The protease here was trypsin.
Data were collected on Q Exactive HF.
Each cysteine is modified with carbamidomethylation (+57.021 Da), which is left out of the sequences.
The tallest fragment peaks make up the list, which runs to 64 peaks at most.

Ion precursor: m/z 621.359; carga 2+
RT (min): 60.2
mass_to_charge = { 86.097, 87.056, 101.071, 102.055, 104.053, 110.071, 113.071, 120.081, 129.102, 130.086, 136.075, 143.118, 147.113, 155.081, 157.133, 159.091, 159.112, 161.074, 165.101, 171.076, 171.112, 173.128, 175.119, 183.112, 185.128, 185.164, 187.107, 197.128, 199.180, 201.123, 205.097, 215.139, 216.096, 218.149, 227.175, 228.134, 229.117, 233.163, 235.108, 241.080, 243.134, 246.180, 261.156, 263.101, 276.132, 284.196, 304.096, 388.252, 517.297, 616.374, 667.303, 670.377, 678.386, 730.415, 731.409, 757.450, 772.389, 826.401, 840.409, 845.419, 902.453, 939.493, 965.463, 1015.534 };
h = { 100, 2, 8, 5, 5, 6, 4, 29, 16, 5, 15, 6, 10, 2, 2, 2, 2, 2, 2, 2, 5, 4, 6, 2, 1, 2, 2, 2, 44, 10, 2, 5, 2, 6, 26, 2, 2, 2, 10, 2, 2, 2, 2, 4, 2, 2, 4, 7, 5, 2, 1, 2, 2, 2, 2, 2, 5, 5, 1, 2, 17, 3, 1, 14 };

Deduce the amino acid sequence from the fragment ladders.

Since the precursor at m/z 621.359 has charge 2+, its neutral mass is 1240.703 Da.

y ions read from the C-terminal end; the starting point is water plus a proton (19.018):
y1 147.113: +128.095 = K
y2 218.149: +71.036 = A
y4 388.252: +170.103 = a mass that would fit A + V, or G + L/I
y5 517.297: +129.045 = E
y6 616.374: +99.077 = V
y7 730.415: +114.041 = N
y9 902.453: +172.038 = a mass that would fit D + G
y10 1015.534: +113.081 = L/I
MH+ minus the last y ion: 226.18 = maybe L/I + L/I

Result: {226.18}L{172.038}NVE{170.103}AK, incomplete where a mass is shown. I and L are not distinguished.

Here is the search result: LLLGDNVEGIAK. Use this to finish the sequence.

LL accounts for the 226.18 gap (calc. 226.168).
GD accounts for the 172.038 gap (calc. 172.048).
GI accounts for the 170.103 gap (calc. 170.106).
Total: 1240.703 Da calculated, 1240.703 Da from the precursor.

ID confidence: 99%
Peaks accounted for: 147.113 = y1, 218.149 = y2, 388.252 = y4, 517.297 = y5, 616.374 = y6, 730.415 = y7, 902.453 = y9, 1015.534 = y10, 227.175 = b2, 129.102 = y1-H2O, 130.086 = y1-NH3, 201.123 = y2-NH3, 199.180 = a2, 143.118 = internal LG-CO, 157.133 = internal IA-CO, 171.112 = internal LG, 185.128 = internal IA, 229.117 = internal VE, 284.196 = internal LLG, 86.097 = imm L/I, 87.056 = imm N, 102.055 = imm E